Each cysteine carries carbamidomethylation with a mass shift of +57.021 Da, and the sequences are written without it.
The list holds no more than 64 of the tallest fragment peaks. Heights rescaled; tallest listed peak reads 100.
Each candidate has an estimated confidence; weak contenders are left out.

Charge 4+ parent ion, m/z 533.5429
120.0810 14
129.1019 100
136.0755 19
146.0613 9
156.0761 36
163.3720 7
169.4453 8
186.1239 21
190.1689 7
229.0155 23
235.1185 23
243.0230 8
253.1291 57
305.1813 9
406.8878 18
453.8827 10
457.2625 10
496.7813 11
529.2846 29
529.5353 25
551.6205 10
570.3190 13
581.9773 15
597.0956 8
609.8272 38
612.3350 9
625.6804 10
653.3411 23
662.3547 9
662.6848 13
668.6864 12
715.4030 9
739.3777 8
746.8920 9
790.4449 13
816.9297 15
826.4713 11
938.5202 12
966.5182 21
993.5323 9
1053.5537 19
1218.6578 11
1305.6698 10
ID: KELQAAGKSPEDLERLLPH
Confidence: good
Modified residues: none | Elemental formula: C93H155N27O30 | Theoretical neutral mass: 2130.1433 Da | Matched intensity: 46% | Cleavages seen: 8 of 18 | Protein: Glucose-6-phosphate isomerase (GPI, P06744) | Protein positions: 447-465 | Residues whose order the peaks leave open: K1-Q4, A6-K8, P10-E11, D12-R15
Assigned peaks:
156.0761	y1
235.1185	y2-18
253.1291	y2
406.8878	y10^3
457.2625	b9^2
496.7813	y8^2
529.2846	precursor-17^4
529.5353	precursor-17^4+i
551.6205	b15^3
570.3190	b5
609.8272	y10^2
653.3411	y11^2
816.9297	y15^2
826.4713	b8
993.5323	b10-17
1218.6578	y10
1305.6698	y11

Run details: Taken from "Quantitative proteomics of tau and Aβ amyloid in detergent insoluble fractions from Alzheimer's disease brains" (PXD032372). organism=Homo sapiens. Protein cleavage by Lys-N. Tandem mass spectra were obtained on Orbitrap Eclipse by means of HCD fragmentation.